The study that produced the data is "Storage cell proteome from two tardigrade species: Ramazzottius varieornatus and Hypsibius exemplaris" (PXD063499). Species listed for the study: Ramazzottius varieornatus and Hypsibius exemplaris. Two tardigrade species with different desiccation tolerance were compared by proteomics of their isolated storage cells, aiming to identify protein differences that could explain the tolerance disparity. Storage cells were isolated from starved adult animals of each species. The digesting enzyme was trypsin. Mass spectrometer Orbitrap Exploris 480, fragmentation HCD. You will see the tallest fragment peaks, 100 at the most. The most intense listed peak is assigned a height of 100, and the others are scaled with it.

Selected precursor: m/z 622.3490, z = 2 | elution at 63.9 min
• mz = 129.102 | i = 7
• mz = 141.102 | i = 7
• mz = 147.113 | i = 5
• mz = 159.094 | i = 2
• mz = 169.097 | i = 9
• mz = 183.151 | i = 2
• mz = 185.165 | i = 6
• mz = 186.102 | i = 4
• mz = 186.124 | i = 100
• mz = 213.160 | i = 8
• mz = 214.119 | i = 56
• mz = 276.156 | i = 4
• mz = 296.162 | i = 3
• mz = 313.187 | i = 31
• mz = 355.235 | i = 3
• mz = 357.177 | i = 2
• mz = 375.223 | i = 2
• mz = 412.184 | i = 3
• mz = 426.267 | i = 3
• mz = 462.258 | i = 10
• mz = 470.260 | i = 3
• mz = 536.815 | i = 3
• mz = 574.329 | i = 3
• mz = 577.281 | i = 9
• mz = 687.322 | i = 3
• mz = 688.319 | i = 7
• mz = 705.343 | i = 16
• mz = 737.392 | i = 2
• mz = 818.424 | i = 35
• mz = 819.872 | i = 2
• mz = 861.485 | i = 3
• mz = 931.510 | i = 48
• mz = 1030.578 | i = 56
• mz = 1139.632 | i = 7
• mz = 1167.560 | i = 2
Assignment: NVVLLQDSVEK (confidence 99%)
Elemental formula: C54H94N14O19
Precursor mass error: +1.2 ppm
Backbone bonds with an ion: 9 of 10
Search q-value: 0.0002
Protein match: Paramyosin (RvY_15115-1, A0A1D1VXA4)
Location: 780-790
Protein's organism: Ramazzottius varieornatus
Measured neutral mass: 1242.683 Da
Annotated peaks: 147.113 y(1)+, 276.156 y(2)+, 375.223 y(3)+, 462.258 y(4)+, 577.281 y(5)+, 705.343 y(6)+, 818.424 y(7)+, 931.510 y(8)+, 1030.578 y(9)+, 214.119 b(2)+, 313.187 b(3)+, 426.267 b(4)+, 129.102 y(1)-H2O+, 687.322 y(6)-H2O+, 688.319 y(6)-NH3+, 296.162 b(3)-NH3+, 186.124 a(2)+, 185.165 internal-VL-CO, 213.160 internal-VL, 355.235 internal-LLQ, 357.177 internal-LQD, 470.260 internal-LLQD